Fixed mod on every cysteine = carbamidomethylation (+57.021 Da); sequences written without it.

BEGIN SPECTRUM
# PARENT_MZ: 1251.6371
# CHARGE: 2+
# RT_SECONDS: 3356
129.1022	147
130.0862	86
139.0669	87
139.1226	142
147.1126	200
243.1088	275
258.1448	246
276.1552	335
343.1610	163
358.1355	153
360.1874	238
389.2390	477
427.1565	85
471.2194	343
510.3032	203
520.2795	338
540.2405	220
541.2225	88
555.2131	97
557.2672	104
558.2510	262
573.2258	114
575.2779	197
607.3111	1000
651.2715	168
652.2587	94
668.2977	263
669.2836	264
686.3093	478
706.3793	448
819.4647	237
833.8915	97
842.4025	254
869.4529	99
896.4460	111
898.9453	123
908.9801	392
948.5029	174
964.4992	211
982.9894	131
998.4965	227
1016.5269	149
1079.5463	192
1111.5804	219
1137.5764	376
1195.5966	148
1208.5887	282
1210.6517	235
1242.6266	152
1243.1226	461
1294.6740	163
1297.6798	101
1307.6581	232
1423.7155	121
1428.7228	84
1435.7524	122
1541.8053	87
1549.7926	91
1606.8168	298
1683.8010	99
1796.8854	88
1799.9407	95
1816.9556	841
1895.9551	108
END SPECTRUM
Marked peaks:
147.1126  y1
276.1552  y2
389.2390  y3
520.2795  y4
607.3111  y5
706.3793  y6
819.4647  y7
948.5029  y8
1079.5463  y9
1208.5887  y10
1307.6581  y11
1435.7524  y12
1549.7926  y13
1606.8168  y14
1816.9556  y16
908.9801  y16^2+
1016.5269  y18^2+
1137.5764  y20^2+
343.1610  b3
471.2194  b4
558.2510  b5
686.3093  b6
896.4460  b8
1195.5966  b11
1294.6740  b12
1423.7155  b13
1683.8010  b15
842.4025  b15^2+
1796.8854  b16
898.9453  b16^2+
1895.9551  b17
129.1022  y1-H2O
130.0862  y1-NH3
258.1448  y2-H2O
1799.9407  y16-NH3
964.4992  y17-NH3^2+
540.2405  b5-H2O
541.2225  b5-NH3
668.2977  b6-H2O
669.2836  b6-NH3
833.8915  b15-NH3^2+
982.9894  b18-H2O^2+
1242.6266  parent-H2O^2+
1243.1226  parent-NH3^2+
243.1088  int(NQ)
358.1355  int(DNQ)
510.3032  int(PLGNK)
Assignment: IDNQSQPLGNKVEMEIVSMLEK
Assignment confidence: 0.99
Mods: none
Formula: C106H180N28O37S2
Theoretical neutral mass: 2501.2506 Da
Explained intensity: 83%
Bonds covered: 19 of 21
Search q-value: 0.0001
Source protein: Tropomodulin-1 (TMOD1, P28289)
Protein positions: 287-308
Observed mass: 2501.260 Da
Residues whose order the peaks leave open: I1-D2, P7-L8

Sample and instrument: Derived from Homo sapiens. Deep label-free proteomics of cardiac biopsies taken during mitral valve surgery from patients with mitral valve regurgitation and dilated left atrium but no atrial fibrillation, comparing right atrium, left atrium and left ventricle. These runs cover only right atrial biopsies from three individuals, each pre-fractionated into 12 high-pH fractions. Conditions of this sample: material: right atrium biopsy; clinical group: mitral valve regurgitation; fraction: 7. The protease here was trypsin. Fragment spectra were generated by HCD and measured on Q Exactive.